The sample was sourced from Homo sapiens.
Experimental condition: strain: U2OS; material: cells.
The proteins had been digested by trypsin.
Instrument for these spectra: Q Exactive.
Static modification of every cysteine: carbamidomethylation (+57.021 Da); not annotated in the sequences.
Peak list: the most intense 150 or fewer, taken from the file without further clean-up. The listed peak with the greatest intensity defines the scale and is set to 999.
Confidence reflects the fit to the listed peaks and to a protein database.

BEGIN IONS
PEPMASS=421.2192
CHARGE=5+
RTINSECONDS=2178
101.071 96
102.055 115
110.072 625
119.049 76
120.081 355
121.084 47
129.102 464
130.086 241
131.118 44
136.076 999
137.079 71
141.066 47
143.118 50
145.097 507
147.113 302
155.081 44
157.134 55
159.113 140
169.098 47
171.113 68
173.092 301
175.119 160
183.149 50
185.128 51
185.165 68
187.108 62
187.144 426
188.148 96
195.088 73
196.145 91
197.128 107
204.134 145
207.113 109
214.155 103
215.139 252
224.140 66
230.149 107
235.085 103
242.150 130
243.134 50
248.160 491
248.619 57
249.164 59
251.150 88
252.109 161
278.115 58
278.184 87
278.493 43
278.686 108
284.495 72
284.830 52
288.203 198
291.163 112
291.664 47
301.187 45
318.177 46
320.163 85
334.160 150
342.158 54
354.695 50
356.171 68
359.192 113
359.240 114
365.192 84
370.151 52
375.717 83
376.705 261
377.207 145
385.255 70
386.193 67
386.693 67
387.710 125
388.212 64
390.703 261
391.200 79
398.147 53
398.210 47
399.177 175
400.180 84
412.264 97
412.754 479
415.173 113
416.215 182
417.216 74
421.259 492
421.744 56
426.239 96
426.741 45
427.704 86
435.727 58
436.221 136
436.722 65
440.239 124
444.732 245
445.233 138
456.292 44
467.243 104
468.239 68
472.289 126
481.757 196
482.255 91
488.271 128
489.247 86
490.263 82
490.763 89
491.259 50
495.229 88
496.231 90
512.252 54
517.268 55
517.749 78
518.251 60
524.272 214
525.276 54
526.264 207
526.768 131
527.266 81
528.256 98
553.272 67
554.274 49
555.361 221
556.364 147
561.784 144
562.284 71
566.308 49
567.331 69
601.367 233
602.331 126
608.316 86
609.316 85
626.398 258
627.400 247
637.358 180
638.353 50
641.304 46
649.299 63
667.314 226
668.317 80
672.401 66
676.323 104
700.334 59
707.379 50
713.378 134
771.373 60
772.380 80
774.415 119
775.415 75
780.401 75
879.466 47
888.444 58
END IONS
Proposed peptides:
* TANKDHLVTAYNHLFETK 0.99
Precursor error: +0.2 ppm | Explained intensity: 49% | Backbone bonds with an ion: 12 of 17 | Source protein: Peptidyl-prolyl cis-trans isomerase FKBP3 (FKBP3, Q00688) | Order not fixed by the main ion series: T1-A2, N3-H6, F15-E16
Peak assignments: 136.076 immonium Y | 110.072 immonium H | 145.097 a2 | 248.160 y2 | 129.102 y1-H2O | 120.081 immonium F | 147.113 y1 | 173.092 b2 | 390.703 b7 2+ | 444.732 y7 2+ | 130.086 y1-NH3 | 667.314 b6 | 524.272 y4 | 526.264 y8 2+ | 481.757 b9-H2O 2+ | 637.358 y5 | 252.109 int. NH | 334.160 b6 2+ | 561.784 y9 2+ | 445.233 y7 2+ iso1 | 436.221 y7-NH3 2+ | 526.768 y8 2+ iso1 | 387.710 y6 2+ | 440.239 b8 2+ | 774.415 y6 | 102.055 immonium E | 359.192 y3-H2O | 415.173 int. YNH | 230.149 y2-H2O | 528.256 int. YNHL | 482.255 b9-H2O 2+ iso1 | 490.763 b9 2+ | 251.150 int. HL | 495.229 int. NKDH | 489.247 b13 3+ | 365.192 int. NHL | 527.266 y8 2+ iso2 | 668.317 b6 iso1 | 517.749 y8-NH3 2+ | 780.401 b7 | 775.415 y6 iso1 | 562.284 y9 2+ iso1 | 137.079 immonium Y iso1 | 553.272 y9-NH3 2+ | 436.722 y7-NH3 2+ iso1 | 388.212 y6 2+ iso1 | 649.299 b6-H2O | 518.251 y8-NH3 2+ iso1 | 249.164 y2 iso1 | 278.115 int. YN | 435.727 y7-H2O 2+ | 525.276 y4 iso1 | 512.252 b5-H2O | 879.466 b8 | 121.084 immonium F iso1 | 155.081 b2-H2O
Probable co-eluting peptide: GHFGPINSVAFHPDGK (4+, m/z 420.71): 195.088 b2 | 204.134 y2 | 342.158 b3 | 399.177 b4 | 416.215 y4 | 496.231 b5 | 609.316 b6